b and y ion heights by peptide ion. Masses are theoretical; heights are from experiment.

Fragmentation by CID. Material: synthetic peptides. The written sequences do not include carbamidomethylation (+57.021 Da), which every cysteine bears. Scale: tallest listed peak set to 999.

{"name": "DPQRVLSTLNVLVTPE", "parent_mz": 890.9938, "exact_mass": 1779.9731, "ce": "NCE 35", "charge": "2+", "mz_array": [1435.827, 1223.674, 768.941, 346.161, 1536.874, 558.313, 709.399, 718.417, 817.467, 668.883, 1010.563, 1336.758, 771.425, 1072.589, 796.431, 612.341, 657.382, 445.229, 596.315, 1124.606, 1185.672, 833.480, 985.556, 1284.741, 505.785, 497.247, 884.509, 1633.927, 449.243], "intensity_array": [999, 888, 788, 595, 529, 388, 326, 284, 242, 206, 204, 155, 129, 122, 118, 114, 51, 50, 49, 47, 41, 38, 37, 26, 24, 13, 10, 5, 4], "ann": ["b13", "b11", "b14++", "y3", "b14", "y5", "b6", "b13++", "b15++", "b12++", "b9", "b12", "y7", "y10", "b7", "b11++", "y6", "y4", "b5", "b10", "y11", "y15++", "y9", "y12", "b9++", "b4", "y8", "b15", "b8++"]}

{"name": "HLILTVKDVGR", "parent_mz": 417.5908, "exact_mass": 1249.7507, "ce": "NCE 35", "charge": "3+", "mz_array": [446.236, 500.811, 557.353, 331.209, 574.331, 251.150, 460.782, 287.669, 403.268, 578.366, 677.434, 444.269, 387.727, 477.318, 337.203, 673.399, 232.140, 364.234, 774.447, 175.119, 887.531, 510.316, 166.108, 289.687, 538.827, 339.221, 805.529, 126.079, 239.163], "intensity_array": [999, 913, 889, 454, 374, 332, 282, 233, 211, 195, 153, 153, 125, 108, 80, 71, 70, 67, 61, 35, 21, 19, 8, 7, 7, 5, 3, 1, 1], "ann": ["y4", "y9++", "y10++", "y3", "y5", "b2", "b8++", "y5++", "b7++", "b5", "b6", "y8++", "y7++", "b4", "y6++", "y6", "y2", "b3", "y7", "y1", "y8", "b9++", "y3++", "b5++", "b10++", "b6++", "b7", "b2++", "b4++"]}

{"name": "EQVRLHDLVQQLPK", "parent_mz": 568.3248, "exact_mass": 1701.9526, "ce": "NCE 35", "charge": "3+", "mz_array": [712.435, 673.862, 673.899, 613.367, 439.728, 723.433, 496.270, 825.519, 730.404, 940.546, 244.166, 545.804, 539.306, 609.833, 382.214, 485.308, 357.177, 357.250, 595.848, 763.421, 778.931, 513.278, 787.462, 626.362, 470.777, 258.108, 878.448, 356.721, 1090.600, 413.263, 257.143, 243.158, 991.532, 307.187, 1077.605, 1218.659, 179.128, 1190.689, 1459.802], "intensity_array": [999, 965, 965, 866, 765, 718, 700, 669, 623, 593, 505, 408, 352, 286, 161, 156, 139, 139, 139, 123, 99, 87, 86, 80, 73, 59, 56, 55, 45, 42, 39, 38, 30, 24, 11, 9, 6, 2, 1], "ann": ["y6", "b11++", "y11++", "y5", "b7++", "y12++", "b8++", "y7", "b12++", "y8", "y2", "b9++", "y9++", "b10++", "b6++", "y4", "b3", "y3", "y10++", "b6", "b13++", "b4", "y13++", "b5", "y8++", "b2", "b7", "y6++", "b9", "y7++", "b4++", "y4++", "b8", "y5++", "y9", "b10", "y3++", "y10", "b12"]}

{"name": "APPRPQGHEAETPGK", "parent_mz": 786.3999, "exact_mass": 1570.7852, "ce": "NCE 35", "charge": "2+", "mz_array": [1271.613, 1170.565, 301.187, 970.485, 636.310, 402.235, 702.355, 713.347, 602.314, 1150.549, 750.881, 1041.522, 841.443, 585.786, 704.384, 1306.650, 422.251, 1403.703, 731.357, 647.362, 925.437, 684.836, 531.277, 521.265, 485.746, 421.225, 868.416, 366.182, 519.304, 1053.496, 653.829, 266.150, 1368.666, 527.252, 352.696], "intensity_array": [999, 946, 925, 491, 400, 377, 360, 292, 285, 272, 253, 247, 217, 208, 183, 166, 145, 144, 136, 105, 78, 74, 65, 60, 37, 32, 32, 21, 18, 13, 12, 10, 9, 4, 2], "ann": ["b12", "b11", "y3", "b9", "b12++", "y4", "y13++", "b14++", "y6", "y11", "y14++", "b10", "b8", "b11++", "b7", "y12", "b4", "y13", "y7", "b6", "y9", "b13++", "y5", "b10++", "b9++", "b8++", "y8", "y7++", "b5", "y10", "y12++", "b3", "b13", "y10++", "b7++"]}

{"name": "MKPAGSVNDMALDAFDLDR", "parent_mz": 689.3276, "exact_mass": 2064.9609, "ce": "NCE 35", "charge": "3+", "mz_array": [665.325, 665.810, 851.389, 736.362, 518.257, 518.259, 964.473, 903.920, 888.918, 832.376, 1102.502, 1035.510, 946.432, 774.863, 482.740, 403.230, 608.297, 671.354, 900.424, 551.755, 701.329, 260.143, 641.293, 1031.465, 450.716, 290.146, 572.286, 516.236, 583.779, 1215.586, 785.397, 791.364, 1166.551, 428.233, 855.394, 819.875, 485.254, 357.195, 426.198, 368.685, 333.166, 243.131, 1330.613, 1281.578, 1401.650, 1395.621, 698.314, 214.620], "intensity_array": [999, 999, 800, 431, 355, 355, 310, 215, 184, 155, 154, 134, 109, 102, 98, 92, 84, 79, 75, 71, 69, 61, 56, 55, 48, 39, 34, 31, 30, 26, 22, 18, 18, 14, 13, 11, 9, 8, 8, 7, 7, 7, 7, 5, 4, 2, 1, 1], "ann": ["y5", "b13++", "y7", "y6", "y4", "y9++", "y8", "y17++", "b17++", "b16++", "b11", "y9", "b18++", "b15++", "y8++", "y3", "b12++", "b7", "b9", "b11++", "b14++", "b2", "y11++", "b10", "b9++", "y2", "b6", "b10++", "y10++", "b12", "b8", "y14++", "y10", "b4", "y16++", "y15++", "b5", "b3", "y7++", "y6++", "y5++", "b5++", "b13", "y11", "b14", "y12", "y12++", "b4++"]}

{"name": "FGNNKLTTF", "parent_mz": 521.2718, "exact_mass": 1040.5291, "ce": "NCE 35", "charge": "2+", "mz_array": [775.410, 876.457, 267.134, 438.732, 674.362, 166.086, 561.278, 837.446, 368.182, 481.266, 723.404, 433.183, 609.361, 894.468, 419.227, 205.097, 319.140, 447.738, 388.208, 337.685, 362.205], "intensity_array": [999, 780, 695, 414, 381, 328, 201, 166, 156, 154, 144, 110, 107, 107, 85, 73, 55, 50, 33, 5, 3], "ann": ["b7", "b8", "y2", "b8++", "b6", "y1", "b5", "y7", "y3", "y4", "y6", "b4", "y5", "y8", "y7++", "b2", "b3", "y8++", "b7++", "b6++", "y6++"]}

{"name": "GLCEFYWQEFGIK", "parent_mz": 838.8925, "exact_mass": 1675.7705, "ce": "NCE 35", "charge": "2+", "mz_array": [907.467, 753.840, 1070.531, 770.318, 721.388, 1217.599, 593.329, 1530.672, 956.397, 1360.567, 607.254, 1084.456, 464.287, 317.218, 1346.642, 1213.498, 460.186, 331.143, 1417.588, 609.303, 810.382, 1506.672, 260.197, 454.237], "intensity_array": [999, 996, 870, 568, 558, 425, 382, 375, 369, 332, 285, 267, 245, 220, 220, 215, 90, 86, 55, 36, 15, 15, 12, 2], "ann": ["y7", "y11++", "y8", "b6", "y6", "y9", "y5", "b12", "b7", "b10", "b5", "b8", "y4", "y3", "y10", "b9", "b4", "b3", "b11", "y9++", "y12++", "y11", "y2", "y7++"]}

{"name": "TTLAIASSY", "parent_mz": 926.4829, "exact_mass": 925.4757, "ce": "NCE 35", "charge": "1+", "mz_array": [745.409, 571.345, 500.308, 658.377, 540.266, 387.224, 611.304, 724.388, 427.182, 356.145, 316.187, 825.435, 269.113], "intensity_array": [999, 864, 592, 487, 345, 241, 190, 158, 42, 35, 27, 6, 4], "ann": ["b8", "b6", "b5", "b7", "y5", "b4", "y6", "y7", "y4", "y3", "b3", "y8", "y2"]}